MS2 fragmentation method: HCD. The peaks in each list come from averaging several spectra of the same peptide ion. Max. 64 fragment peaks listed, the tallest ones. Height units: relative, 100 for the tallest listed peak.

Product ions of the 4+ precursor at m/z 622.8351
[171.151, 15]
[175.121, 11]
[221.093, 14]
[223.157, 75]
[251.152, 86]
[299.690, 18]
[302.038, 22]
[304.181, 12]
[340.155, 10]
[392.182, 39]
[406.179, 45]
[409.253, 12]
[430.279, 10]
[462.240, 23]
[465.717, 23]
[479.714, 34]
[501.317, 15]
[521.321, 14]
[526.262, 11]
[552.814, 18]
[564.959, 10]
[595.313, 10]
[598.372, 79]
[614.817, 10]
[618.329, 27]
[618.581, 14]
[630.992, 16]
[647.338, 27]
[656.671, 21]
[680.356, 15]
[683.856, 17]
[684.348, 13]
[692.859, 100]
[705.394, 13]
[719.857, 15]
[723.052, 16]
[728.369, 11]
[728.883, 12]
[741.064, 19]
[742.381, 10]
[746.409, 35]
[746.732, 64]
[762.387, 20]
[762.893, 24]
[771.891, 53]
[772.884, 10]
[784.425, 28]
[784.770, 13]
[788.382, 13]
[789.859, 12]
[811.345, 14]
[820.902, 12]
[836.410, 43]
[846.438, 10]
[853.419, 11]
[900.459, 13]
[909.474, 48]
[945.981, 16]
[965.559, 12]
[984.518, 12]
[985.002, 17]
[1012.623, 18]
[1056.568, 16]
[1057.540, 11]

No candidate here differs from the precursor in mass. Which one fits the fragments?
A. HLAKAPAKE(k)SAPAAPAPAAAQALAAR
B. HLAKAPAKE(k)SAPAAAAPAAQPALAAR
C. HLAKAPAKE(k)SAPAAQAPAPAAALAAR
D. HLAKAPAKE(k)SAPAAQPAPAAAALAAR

B.

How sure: confident
Peak annotations: b2 = 251.15 | y6 = 598.37 | a2 = 223.16 | y24³⁺ = 746.73 | y18²⁺ = 836.41 | y25³⁺ = 784.43 | b13-NH3²⁺ = 647.34 | parent-H2O⁴⁺ = 618.33 | b16²⁺ M+1 = 762.89 | y21³⁺ = 656.67 | b16²⁺ = 762.39 | y6²⁺ = 299.69 | b20³⁺ = 630.99 | y23³⁺ = 723.05 | b20²⁺ = 945.98 | y22³⁺ = 680.36 | y5 = 501.32 | b5 = 521.32 | parent-NH3⁴⁺ = 618.58 | y25³⁺ M+1 = 784.77 | y19²⁺ = 900.46 | b9 = 984.52 | y10 = 965.56 | b3-H2O = 304.18 | b8²⁺ = 409.25 | y1 = 175.12 | b18²⁺ = 846.44 | y4 = 430.28